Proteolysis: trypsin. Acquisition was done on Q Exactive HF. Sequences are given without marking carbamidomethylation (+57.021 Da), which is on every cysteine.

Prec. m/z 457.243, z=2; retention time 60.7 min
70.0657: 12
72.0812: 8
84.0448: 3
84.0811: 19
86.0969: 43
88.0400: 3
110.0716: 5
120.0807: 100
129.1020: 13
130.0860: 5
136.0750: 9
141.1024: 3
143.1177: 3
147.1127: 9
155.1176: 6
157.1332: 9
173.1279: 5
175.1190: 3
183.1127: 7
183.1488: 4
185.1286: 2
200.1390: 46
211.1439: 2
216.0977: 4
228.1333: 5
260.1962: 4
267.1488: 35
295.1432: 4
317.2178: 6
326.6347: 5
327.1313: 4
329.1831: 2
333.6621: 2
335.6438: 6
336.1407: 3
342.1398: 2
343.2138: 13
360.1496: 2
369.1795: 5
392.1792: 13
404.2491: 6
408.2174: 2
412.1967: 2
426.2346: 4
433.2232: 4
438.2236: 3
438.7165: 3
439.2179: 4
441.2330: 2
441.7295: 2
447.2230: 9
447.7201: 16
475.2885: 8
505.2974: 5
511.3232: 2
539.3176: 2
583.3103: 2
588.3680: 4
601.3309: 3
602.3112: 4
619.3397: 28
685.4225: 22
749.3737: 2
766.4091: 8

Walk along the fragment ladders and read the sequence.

For the precursor at m/z 457.243 in charge state 2+, the neutral mass is 912.471 Da.

y ions: C-terminus first, starting mass water plus a proton (19.018):
y1 147.1127: +128.0949 = K
y2 260.1962: +113.0835 = L/I
y3 317.2178: +57.0216 = G
y4 404.2491: +87.0313 = S
y5 505.2974: +101.0483 = T
y6 619.3397: +114.0423 = N
y7 766.4091: +147.0694 = F
Going from the last y ion to the whole peptide (MH+): 147.07 = F

Assigned peptide FFNTSGLK, theoretical mass 912.471 Da. The masses do not tell L from I, so that choice is not read from the ladders.

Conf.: 99%
Annotation:
mz,ion
84.0811,imm(K-NH3)
86.0969,imm(L/I)
120.0807,imm(F)
129.1020,y1-H2O
130.0860,y1-NH3
147.1127,y1
216.0977,NT internal
260.1962,y2
267.1488,a2
295.1432,b2
317.2178,y3
360.1496,NTSG internal
404.2491,y4
505.2974,y5
601.3309,y6-H2O
602.3112,y6-NH3
619.3397,y6
766.4091,y7